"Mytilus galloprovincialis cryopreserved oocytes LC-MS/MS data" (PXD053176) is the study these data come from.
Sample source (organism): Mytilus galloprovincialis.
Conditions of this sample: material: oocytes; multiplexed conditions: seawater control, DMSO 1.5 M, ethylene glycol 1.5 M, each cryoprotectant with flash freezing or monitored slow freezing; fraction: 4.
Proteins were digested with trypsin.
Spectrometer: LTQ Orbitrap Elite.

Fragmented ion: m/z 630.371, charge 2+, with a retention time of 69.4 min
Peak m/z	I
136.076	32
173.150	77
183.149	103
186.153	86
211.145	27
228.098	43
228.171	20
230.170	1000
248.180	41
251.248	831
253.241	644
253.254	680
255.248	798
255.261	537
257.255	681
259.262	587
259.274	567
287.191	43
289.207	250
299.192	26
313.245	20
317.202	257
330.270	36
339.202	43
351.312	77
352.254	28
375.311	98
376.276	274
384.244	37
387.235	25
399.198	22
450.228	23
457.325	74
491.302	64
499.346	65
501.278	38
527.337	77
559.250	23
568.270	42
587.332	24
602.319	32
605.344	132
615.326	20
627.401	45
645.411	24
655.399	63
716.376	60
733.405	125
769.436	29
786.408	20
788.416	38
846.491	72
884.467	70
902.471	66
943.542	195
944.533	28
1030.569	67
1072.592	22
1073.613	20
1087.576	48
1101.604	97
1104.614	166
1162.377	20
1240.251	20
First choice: (tmt)-SPLQNN(deam)K(tmt)
ID confidence: 0.99
Modifications: a TMT 6/10/11-plex tag on the N-terminus, deamidation on N6 and a TMT 6/10/11-plex tag on K7
Monoisotopic mass: 1258.7287 Da
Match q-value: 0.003
Neutral mass: 1258.727 Da
Fragment ions: 230.17 -> whole tag | 289.21 -> a1 | 317.20 -> b1 | 376.28 -> y1 | 491.30 -> y2 | 499.35 -> a3 | 527.34 -> b3 | 587.33 -> y3-H2O | 605.34 -> y3 | 627.40 -> a4 | 655.40 -> b4 | 716.38 -> y4-NH3 | 733.41 -> y4 | 769.44 -> b5 | 846.49 -> y5 | 884.47 -> b6 | 943.54 -> y6